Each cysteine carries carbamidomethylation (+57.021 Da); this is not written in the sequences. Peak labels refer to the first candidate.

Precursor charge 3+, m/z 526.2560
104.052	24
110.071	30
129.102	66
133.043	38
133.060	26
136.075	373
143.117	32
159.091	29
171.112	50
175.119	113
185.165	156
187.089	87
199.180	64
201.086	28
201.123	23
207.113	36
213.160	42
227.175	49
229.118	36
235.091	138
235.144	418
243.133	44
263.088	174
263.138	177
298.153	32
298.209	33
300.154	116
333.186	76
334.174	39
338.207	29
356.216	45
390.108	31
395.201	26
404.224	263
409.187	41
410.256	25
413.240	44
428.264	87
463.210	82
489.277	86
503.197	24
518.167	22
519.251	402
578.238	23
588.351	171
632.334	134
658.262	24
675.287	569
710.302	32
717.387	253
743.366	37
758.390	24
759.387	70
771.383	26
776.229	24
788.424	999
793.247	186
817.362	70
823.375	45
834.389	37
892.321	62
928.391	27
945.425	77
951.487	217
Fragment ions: 175.119 is y1, 333.186 is y3, 404.224 is y4, 519.251 is y5, 632.334 is y6, 428.264 is b3, 817.362 is b6, 409.187 is b6^2, 945.425 is b7, 743.366 is y7-NH3, 298.153 is b2-NH3, 410.256 is b3-H2O, 928.391 is b7-NH3, 300.154 is internal IDA, 390.108 is internal CND, 518.167 is internal CNDQ, 133.043 is immonium C(cam), 159.091 is immonium W
Peptide: KWLCNDQIDAGTR, confident, 99%
Monoisotopic mass: 1575.7464 Da; Precursor error: -0.1 ppm; Explained intensity: 24%; Bond coverage: 7 of 12; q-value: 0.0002; Measured neutral mass: 1575.746 Da

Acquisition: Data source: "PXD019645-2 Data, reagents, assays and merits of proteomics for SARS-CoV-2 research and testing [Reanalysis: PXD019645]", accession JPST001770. The peptides result from digestion with trypsin. Acquisition was done on Orbitrap Fusion Lumos.